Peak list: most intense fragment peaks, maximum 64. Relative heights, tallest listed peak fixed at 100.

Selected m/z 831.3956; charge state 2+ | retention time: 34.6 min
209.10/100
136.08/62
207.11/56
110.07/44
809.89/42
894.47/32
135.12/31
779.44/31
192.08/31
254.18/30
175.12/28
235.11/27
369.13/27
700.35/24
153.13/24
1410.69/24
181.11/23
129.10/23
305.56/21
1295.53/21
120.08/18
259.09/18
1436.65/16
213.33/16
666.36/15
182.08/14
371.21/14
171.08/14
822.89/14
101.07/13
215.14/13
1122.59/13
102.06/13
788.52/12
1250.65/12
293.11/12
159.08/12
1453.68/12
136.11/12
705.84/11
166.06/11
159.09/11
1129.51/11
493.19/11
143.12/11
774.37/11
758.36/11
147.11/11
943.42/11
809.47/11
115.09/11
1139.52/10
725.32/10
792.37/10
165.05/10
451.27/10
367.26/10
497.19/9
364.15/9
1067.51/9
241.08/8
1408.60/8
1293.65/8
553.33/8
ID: AHC(+57.02)QNR(+0.98)DLSQYIR (prob. 0.90)
PTMs: carbamidomethylation on C3 and citrullination on R6
Calculated mass: 1660.7740 Da
Error: +1.6 ppm
Explained intensity: 37%
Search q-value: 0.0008
Protein: Lysozyme C-2 (Lyz2, P08905)
Position in protein: 132-144
Organism: Mus musculus
Measured neutral mass: 1660.777 Da
Stretches of unproven order: A1-H2, N5-R6, S9-Q10, Y11-I12
Marked peaks:
b2 209.10
Imm-Y 136.08
Imm-H 110.07
y7 894.47
y6 779.44
y1 175.12
b3 369.13
a2 181.11
y11-NH3 1436.65
y5 666.36
prec-NH3++ 822.89
Imm-Q 101.07
y11 1453.68
y3 451.27
b4 497.19
y10 1293.65

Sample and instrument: Species sampled: Mus musculus. Conditions of this sample: treatment: pulsed SILAC heavy lysine diet. Digestion: trypsin. Which fragmentation method? HCD.